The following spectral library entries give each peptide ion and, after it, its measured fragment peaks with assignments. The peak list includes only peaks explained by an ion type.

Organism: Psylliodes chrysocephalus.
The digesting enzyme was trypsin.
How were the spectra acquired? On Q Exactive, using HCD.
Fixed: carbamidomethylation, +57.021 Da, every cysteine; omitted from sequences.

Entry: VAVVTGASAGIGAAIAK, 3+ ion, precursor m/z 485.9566
129.102   21 <y1-H2O+>
130.086   11 <y1-NH3+>
143.118   47 <a2+>
147.113   22 <y1+>
171.113   49 <b2+>
200.103   9 <internal-GAA>
201.123   39 <y2-NH3+>
218.150   20 <y2+>
270.180   22 <b3+>
313.186   10 <internal-IGAA>
329.180   8 <internal-VTGA>
331.233   11 <y3+>
402.272   11 <y4+>
473.307   8 <y5+>
527.320   7 <b6+>
530.330   100 <y6+>
667.377   12 <b8-H2O+>
700.436   49 <y8+>
771.468   13 <y9+>
Est. probability: 0.99

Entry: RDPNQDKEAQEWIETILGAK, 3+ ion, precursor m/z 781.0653
212.104   16 <internal-PN>
218.150   19 <y2+>
272.135   100 <b2+>
275.171   69 <y3+>
388.255   44 <y4+>
483.228   48 <b4+>
492.231   42 <b8++>
527.750   38 <b9++>
583.270   21 <b10-NH3++>
591.779   17 <b10++>
602.388   29 <y6+>
611.289   41 <b5+>
656.300   44 <b11++>
726.318   69 <b6+>
731.432   65 <y7+>
749.339   39 <b12++>
775.062   43 <prec-H2O+++>
775.392   88 <prec-NH3+++>
805.883   25 <b13++>
844.515   69 <y8+>
854.413   18 <b7+>
870.406   14 <b14++>
911.920   20 <b15-H2O++>
920.928   21 <b15++>
968.959   15 <b16-NH3++>
977.472   14 <b16++>
983.454   19 <b8+>
1030.591   90 <y9+>
1035.529   27 <y18++>
1054.487   17 <b9+>
1084.540   50 <y19-NH3++>
1159.634   62 <y10+>
1287.705   18 <y11+>
1358.733   24 <y12+>
1487.766   14 <y13+>
Est. probability: 0.99

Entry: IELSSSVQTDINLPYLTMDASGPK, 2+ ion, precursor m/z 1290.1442
215.140   4 <a2+>
228.135   4 <internal-VQ>
243.134   16 <b2+>
244.164   3 <y2+>
301.186   6 <y3+>
312.155   4 <internal-ELS-H2O>
330.166   3 <internal-ELS>
343.159   3 <internal-DIN>
356.220   6 <b3+>
388.220   7 <y4+>
443.252   5 <b4+>
456.249   4 <internal-DINL>
459.258   11 <y5+>
512.273   5 <b5-H2O+>
574.282   7 <y6+>
599.305   6 <b6-H2O+>
617.316   4 <b6+>
698.374   9 <b7-H2O+>
705.323   11 <y7+>
716.388   6 <b7+>
806.372   19 <y8+>
844.443   5 <b8+>
919.457   10 <y9+>
1060.516   9 <b10+>
1082.513   4 <y10+>
1161.562   4 <y11-H2O+>
1179.573   100 <y11+>
1292.657   22 <y12+>
1400.722   9 <b13+>
1406.698   38 <y13+>
1519.787   16 <y14+>
1634.811   20 <y15+>
1735.860   28 <y16+>
1846.897   14 <y17-NH3+>
1863.921   21 <y17+>
1962.992   7 <y18+>
2050.018   5 <y19+>
Est. probability: 0.99